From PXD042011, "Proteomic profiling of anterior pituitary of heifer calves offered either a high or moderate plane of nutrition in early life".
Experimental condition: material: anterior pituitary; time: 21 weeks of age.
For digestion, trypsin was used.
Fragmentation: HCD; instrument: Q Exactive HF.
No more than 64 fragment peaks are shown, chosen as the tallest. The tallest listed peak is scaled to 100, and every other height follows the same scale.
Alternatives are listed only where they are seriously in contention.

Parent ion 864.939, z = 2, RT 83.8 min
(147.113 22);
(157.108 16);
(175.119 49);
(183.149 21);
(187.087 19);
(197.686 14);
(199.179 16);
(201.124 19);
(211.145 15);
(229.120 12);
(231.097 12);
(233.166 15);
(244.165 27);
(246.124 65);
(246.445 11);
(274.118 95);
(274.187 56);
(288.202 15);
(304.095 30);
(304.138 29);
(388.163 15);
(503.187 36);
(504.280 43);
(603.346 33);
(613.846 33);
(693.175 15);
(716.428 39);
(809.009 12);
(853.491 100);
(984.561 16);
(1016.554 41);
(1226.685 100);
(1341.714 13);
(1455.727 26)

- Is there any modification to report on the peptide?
  No, none.

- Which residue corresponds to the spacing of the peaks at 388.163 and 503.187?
  The residue mass of aspartate (D) is 115.027, which matches the gap of 115.024.

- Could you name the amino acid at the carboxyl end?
  R, that is, arginine.

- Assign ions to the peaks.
  175.119 y1 | 274.187 y2 | 504.280 y4 | 603.346 y5 | 716.428 y6 | 853.491 y7 | 1016.554 y8 | 1226.685 y10 | 613.846 y10 2+ | 1341.714 y11 | 274.118 b2 | 388.163 b3 | 503.187 b4 | 157.108 y1-H2O | 246.124 a2 | 183.149 int(PL-CO) | 201.124 int(VT) | 211.145 int(PL) | 229.120 int(EV) | 231.097 int(TE)

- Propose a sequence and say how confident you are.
  - SWNDPLYHLVTEVR, probability 99%

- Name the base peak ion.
  For m/z 1226.685, the assignment is y10: the last 10 residues (PLYHLVTEVR), charge 1+.

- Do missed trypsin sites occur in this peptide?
  There are none.

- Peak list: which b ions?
  b2, b3 and b4.

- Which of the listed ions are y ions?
  y1, y2, y4, y5, y6, y7, y8, y10 and y11.